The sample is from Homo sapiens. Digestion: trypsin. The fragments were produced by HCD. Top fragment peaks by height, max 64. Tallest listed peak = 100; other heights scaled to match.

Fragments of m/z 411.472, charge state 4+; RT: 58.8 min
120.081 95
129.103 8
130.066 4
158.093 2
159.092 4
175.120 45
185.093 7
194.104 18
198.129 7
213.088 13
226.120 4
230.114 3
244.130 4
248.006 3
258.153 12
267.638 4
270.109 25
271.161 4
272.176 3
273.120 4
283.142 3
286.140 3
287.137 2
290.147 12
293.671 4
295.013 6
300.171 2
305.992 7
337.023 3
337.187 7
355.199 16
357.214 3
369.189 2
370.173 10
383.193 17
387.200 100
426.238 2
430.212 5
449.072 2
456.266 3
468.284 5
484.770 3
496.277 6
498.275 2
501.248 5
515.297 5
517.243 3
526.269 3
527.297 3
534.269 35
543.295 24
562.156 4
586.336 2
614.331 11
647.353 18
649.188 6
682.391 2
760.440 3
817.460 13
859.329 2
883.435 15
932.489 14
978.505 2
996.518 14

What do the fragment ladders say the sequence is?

Charge 4+ and m/z 411.472 put the neutral mass of the precursor at 1641.859 Da.

We read the y series from the C-terminus, starting from water plus a proton (19.018):
y1 175.120: +156.102 = R
y2 290.147: +115.027 = D
y3 387.200: +97.053 = P
y4 534.269: +147.069 = F
y5 647.353: +113.084 = L/I
y6 760.440: +113.087 = L/I
y7 817.460: +57.020 = G
y8 932.489: +115.029 = D
Intact peptide (MH+) less the final y ion: 710.38 = an unassigned stretch

b ladder from the N-terminus, baseline proton = 1.007:
b2 244.130: +243.123 = a gap consistent with D + K, or R + S
b3 430.212: +186.082 = W
b4 543.295: +113.083 = L/I
b5 614.331: +71.036 = A
b 883.435: +269.104 = an unassigned stretch
b 996.518: +113.083 = L/I

b 614.331 plus y 932.489 differs from the neutral mass plus two protons by 97.05 = P

What the steps support is [243.123]WLAPDGLLFPDR; they leave the rest open. L = Leu or Ile.

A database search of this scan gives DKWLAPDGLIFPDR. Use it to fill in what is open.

The gap of 243.123 is DK, calculated 243.122.
Calculated mass 1641.851 Da; observed 1641.859 Da.

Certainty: 98%
Ions assigned: y3 at 387.20, Imm-F at 120.08, y1 at 175.12, y4 at 534.27, internal-PDG at 270.11, b4 at 543.30, y5 at 647.35, y3²⁺ at 194.10, internal-PDGL at 383.19, b8 at 883.44, b9 at 996.52, y8 at 932.49, internal-PD at 213.09, y7 at 817.46, y2 at 290.15, b5 at 614.33, y3-NH3 at 370.17, internal-PD-CO at 185.09, internal-PDGLI at 496.28, b3 at 430.21, a4 at 515.30, y4²⁺ at 267.64, y2-NH3 at 273.12, b2 at 244.13, Imm-W at 159.09, b2-H2O at 226.12, b4-NH3 at 526.27, y6 at 760.44, internal-WL-CO at 272.18, y4-NH3 at 517.24, internal-DGL at 286.14, b9-H2O at 978.51, y1-NH3 at 158.09, internal-WL at 300.17, y3-H2O at 369.19, a5 at 586.34